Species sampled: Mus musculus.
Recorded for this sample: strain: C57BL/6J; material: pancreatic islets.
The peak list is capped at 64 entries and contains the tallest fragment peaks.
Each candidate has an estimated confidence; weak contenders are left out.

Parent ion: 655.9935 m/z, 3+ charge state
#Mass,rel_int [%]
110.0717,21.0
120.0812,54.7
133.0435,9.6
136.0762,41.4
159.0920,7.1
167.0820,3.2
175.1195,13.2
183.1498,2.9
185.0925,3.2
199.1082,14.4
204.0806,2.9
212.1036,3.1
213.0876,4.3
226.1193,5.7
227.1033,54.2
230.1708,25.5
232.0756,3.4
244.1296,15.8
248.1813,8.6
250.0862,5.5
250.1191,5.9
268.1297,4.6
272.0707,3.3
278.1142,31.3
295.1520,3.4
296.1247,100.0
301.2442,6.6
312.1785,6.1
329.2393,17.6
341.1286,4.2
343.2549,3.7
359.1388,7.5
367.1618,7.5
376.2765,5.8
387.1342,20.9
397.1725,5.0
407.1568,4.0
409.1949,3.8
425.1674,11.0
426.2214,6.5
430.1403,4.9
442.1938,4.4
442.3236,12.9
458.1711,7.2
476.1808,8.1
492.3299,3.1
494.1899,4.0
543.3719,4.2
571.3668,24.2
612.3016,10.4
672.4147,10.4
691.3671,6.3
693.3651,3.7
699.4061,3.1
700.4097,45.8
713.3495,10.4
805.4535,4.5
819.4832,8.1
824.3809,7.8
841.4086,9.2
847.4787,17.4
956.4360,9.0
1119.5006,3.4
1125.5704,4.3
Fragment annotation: 175.1195 = y1, 312.1785 = y2, 426.2214 = y3, 612.3016 = y4, 713.3495 = y5, 841.4086 = y6, 956.4360 = y7, 1119.5006 = y8, 329.2393 = b1, 442.3236 = b2, 571.3668 = b3, 700.4097 = b4, 847.4787 = b5, 1125.5704 = b7, 295.1520 = y2-NH3, 409.1949 = y3-NH3, 824.3809 = y6-NH3, 301.2442 = a1, 543.3719 = a3, 672.4147 = a4, 819.4832 = a5, 407.1568 = int YN(+0.98)Q, 110.0717 = imm(H), 120.0812 = imm(F), 136.0762 = imm(Y), 159.0920 = imm(W), 230.1708 = cleaved tag
ID: (+229.16)-VIEEFYN(+0.98)QTWNHR
Estimated probability: 99%
Monoisotopic mass: 1964.9584 Da; Error: +0.2 ppm; Share of listed intensity explained: 49%; From protein: Solute carrier family 2, facilitated glucose transporter member 1 (Slc2a1, P17809); Position in protein: 39-51; Taxon: Mus musculus; Measured neutral mass: 1964.959 Da